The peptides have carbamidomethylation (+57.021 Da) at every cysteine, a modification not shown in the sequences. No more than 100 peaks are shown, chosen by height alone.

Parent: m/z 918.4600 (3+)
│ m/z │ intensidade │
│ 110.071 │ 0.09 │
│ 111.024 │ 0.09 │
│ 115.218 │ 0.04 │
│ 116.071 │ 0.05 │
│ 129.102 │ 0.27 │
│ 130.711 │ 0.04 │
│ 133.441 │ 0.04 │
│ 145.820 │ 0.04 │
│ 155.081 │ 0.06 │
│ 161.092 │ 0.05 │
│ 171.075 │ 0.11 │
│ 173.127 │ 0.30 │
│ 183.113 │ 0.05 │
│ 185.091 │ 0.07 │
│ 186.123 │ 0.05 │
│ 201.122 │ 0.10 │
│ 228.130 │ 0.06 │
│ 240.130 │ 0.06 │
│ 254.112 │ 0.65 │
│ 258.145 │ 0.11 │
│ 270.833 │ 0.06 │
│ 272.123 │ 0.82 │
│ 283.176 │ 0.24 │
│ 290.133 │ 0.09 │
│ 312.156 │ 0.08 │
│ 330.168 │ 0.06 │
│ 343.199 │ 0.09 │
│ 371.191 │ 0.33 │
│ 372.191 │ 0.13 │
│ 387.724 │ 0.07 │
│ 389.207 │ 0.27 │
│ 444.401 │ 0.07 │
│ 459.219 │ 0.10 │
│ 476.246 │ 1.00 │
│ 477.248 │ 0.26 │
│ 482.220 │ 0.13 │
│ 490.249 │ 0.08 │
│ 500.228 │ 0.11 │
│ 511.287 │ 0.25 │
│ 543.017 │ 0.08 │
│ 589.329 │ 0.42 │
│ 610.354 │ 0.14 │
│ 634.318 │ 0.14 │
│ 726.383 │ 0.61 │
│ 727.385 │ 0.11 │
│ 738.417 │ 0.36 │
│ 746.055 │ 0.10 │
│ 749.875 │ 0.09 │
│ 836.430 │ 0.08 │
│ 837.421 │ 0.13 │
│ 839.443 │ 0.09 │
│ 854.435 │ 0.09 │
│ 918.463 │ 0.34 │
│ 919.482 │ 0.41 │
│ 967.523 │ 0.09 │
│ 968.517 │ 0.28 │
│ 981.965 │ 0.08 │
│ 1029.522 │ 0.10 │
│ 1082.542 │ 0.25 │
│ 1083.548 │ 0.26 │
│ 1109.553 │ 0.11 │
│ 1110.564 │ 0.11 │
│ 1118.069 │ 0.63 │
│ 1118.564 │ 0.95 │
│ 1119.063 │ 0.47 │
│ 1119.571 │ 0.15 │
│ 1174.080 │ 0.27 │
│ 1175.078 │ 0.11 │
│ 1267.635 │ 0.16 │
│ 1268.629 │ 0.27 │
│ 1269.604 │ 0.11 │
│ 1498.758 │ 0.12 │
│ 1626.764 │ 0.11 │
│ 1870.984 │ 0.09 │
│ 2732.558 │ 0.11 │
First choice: STTVEPGKLDVGATEGQDLQHISNQK at M+1
Reliability: 90%
Other candidates: none in contention
Modifications: none | Chemical formula: C115H190N34O44 | Theoretical neutral mass: 2751.3675 Da | Organism: Homo sapiens | Order not shown by the fragments: S1-T3, P6-E15, G16-Q17, S23-K26
Peak annotations: 110.071 -> H immonium; 129.102 -> y1-18; 155.081 -> internal PG; 161.092 -> a2; 171.075 -> b2-18; 173.127 -> internal TV-28; 183.113 -> internal TV-18; 186.123 -> internal GK; 201.122 -> internal TV; 228.130 -> internal VGA; 258.145 -> y2-17; 272.123 -> b3-18; 283.176 -> internal PGK; 290.133 -> b3; 371.191 -> b4-18; 389.207 -> b4; 459.219 -> y4-17; 476.246 -> y4; 477.248 -> y4 isotope; 500.228 -> b5-18; 511.287 -> internal PGKLD; 589.329 -> y5; 610.354 -> internal PGKLDV; 634.318 -> y11^2+; 726.383 -> y6; 727.385 -> y6 isotope; 836.430 -> y7-18; 837.421 -> y7-17; 854.435 -> y7; 967.523 -> y8; 1082.542 -> y9; 1083.548 -> y9 isotope; 1109.553 -> y21-17^2+; 1118.069 -> y21^2+; 1118.564 -> y21^2+ isotope; 1119.063 -> y21^2+ 2nd isotope; 1119.571 -> y21^2+ 3rd isotope; 1174.080 -> b23-17^2+; 1267.635 -> y11; 1268.629 -> y11 isotope

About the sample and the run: The analysed material came from Homo sapiens. Spectra were acquired by HCD fragmentation.